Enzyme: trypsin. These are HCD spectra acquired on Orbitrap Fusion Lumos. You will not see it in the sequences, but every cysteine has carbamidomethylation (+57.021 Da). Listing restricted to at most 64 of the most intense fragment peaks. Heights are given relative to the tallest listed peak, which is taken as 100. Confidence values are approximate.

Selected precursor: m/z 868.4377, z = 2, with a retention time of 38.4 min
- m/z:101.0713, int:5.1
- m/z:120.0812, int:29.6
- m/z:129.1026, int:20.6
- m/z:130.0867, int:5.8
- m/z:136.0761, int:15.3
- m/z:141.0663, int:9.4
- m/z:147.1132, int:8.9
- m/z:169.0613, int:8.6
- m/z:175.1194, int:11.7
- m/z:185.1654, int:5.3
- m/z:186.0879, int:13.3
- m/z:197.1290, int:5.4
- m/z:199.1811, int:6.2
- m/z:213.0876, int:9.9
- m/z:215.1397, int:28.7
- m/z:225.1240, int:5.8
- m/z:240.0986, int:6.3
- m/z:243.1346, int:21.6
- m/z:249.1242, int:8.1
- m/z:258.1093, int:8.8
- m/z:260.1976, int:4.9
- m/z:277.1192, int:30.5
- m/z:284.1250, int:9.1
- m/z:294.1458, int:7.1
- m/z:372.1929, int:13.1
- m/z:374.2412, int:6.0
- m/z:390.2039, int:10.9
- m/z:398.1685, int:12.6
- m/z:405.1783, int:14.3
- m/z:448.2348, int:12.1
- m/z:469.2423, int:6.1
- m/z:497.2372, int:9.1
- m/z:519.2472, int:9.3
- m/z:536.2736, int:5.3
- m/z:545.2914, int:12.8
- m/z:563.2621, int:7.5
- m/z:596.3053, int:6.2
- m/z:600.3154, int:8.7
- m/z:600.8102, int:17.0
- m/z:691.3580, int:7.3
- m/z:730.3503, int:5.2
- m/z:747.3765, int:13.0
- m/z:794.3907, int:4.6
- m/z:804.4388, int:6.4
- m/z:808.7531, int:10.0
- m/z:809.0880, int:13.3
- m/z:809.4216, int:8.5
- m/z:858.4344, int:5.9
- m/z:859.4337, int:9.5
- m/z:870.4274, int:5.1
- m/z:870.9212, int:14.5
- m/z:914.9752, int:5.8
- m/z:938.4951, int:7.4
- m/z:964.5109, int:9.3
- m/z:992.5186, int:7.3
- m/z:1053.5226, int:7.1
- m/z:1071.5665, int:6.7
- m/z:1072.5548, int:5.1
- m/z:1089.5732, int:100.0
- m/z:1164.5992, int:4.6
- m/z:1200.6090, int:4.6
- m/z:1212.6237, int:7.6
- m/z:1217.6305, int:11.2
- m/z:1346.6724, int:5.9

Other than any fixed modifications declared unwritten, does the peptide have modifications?
No.

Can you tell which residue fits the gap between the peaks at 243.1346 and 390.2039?
Spacing 147.0693 -> phenylalanine (F), residue mass 147.0684.

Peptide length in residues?
The peptide has 14 residues.

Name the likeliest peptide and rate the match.
EIFEQPSTLKDCIR - 0.99

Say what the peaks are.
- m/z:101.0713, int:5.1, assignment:immonium Q
- m/z:120.0812, int:29.6, assignment:immonium F
- m/z:129.1026, int:20.6, assignment:n/a
- m/z:130.0867, int:5.8, assignment:n/a
- m/z:136.0761, int:15.3, assignment:n/a
- m/z:141.0663, int:9.4, assignment:n/a
- m/z:147.1132, int:8.9, assignment:n/a
- m/z:169.0613, int:8.6, assignment:n/a
- m/z:175.1194, int:11.7, assignment:y1
- m/z:185.1654, int:5.3, assignment:n/a
- m/z:186.0879, int:13.3, assignment:n/a
- m/z:197.1290, int:5.4, assignment:n/a
- m/z:199.1811, int:6.2, assignment:n/a
- m/z:213.0876, int:9.9, assignment:n/a
- m/z:215.1397, int:28.7, assignment:a2
- m/z:225.1240, int:5.8, assignment:b2-H2O
- m/z:240.0986, int:6.3, assignment:internal EQ-H2O
- m/z:243.1346, int:21.6, assignment:b2
- m/z:249.1242, int:8.1, assignment:internal FE-CO
- m/z:258.1093, int:8.8, assignment:internal EQ
- m/z:260.1976, int:4.9, assignment:n/a
- m/z:277.1192, int:30.5, assignment:internal FE
- m/z:284.1250, int:9.1, assignment:n/a
- m/z:294.1458, int:7.1, assignment:n/a
- m/z:372.1929, int:13.1, assignment:b3-H2O
- m/z:374.2412, int:6.0, assignment:n/a
- m/z:390.2039, int:10.9, assignment:b3
- m/z:398.1685, int:12.6, assignment:n/a
- m/z:405.1783, int:14.3, assignment:internal FEQ
- m/z:448.2348, int:12.1, assignment:y3
- m/z:469.2423, int:6.1, assignment:n/a
- m/z:497.2372, int:9.1, assignment:n/a
- m/z:519.2472, int:9.3, assignment:b4
- m/z:536.2736, int:5.3, assignment:n/a
- m/z:545.2914, int:12.8, assignment:y9(2+)
- m/z:563.2621, int:7.5, assignment:y4
- m/z:596.3053, int:6.2, assignment:n/a
- m/z:600.3154, int:8.7, assignment:y10-H2O(2+)
- m/z:600.8102, int:17.0, assignment:y10-NH3(2+)
- m/z:691.3580, int:7.3, assignment:y5
- m/z:730.3503, int:5.2, assignment:n/a
- m/z:747.3765, int:13.0, assignment:y12(2+)
- m/z:794.3907, int:4.6, assignment:n/a
- m/z:804.4388, int:6.4, assignment:y6
- m/z:808.7531, int:10.0, assignment:n/a
- m/z:809.0880, int:13.3, assignment:n/a
- m/z:809.4216, int:8.5, assignment:n/a
- m/z:858.4344, int:5.9, assignment:n/a
- m/z:859.4337, int:9.5, assignment:precursor-H2O(2+)
- m/z:870.4274, int:5.1, assignment:n/a
- m/z:870.9212, int:14.5, assignment:n/a
- m/z:914.9752, int:5.8, assignment:n/a
- m/z:938.4951, int:7.4, assignment:n/a
- m/z:964.5109, int:9.3, assignment:n/a
- m/z:992.5186, int:7.3, assignment:y8
- m/z:1053.5226, int:7.1, assignment:n/a
- m/z:1071.5665, int:6.7, assignment:y9-H2O
- m/z:1072.5548, int:5.1, assignment:y9-NH3
- m/z:1089.5732, int:100.0, assignment:y9
- m/z:1164.5992, int:4.6, assignment:n/a
- m/z:1200.6090, int:4.6, assignment:y10-NH3
- m/z:1212.6237, int:7.6, assignment:n/a
- m/z:1217.6305, int:11.2, assignment:y10
- m/z:1346.6724, int:5.9, assignment:y11

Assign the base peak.
m/z 1089.5732: y9, the last 9 residues (PSTLKDCIR), charge 1+.

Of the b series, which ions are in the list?
b2, b3 and b4.

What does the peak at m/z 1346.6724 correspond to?
What appears at m/z 1346.6724 is y11, namely the last 11 residues (EQPSTLKDCIR), charge 1+.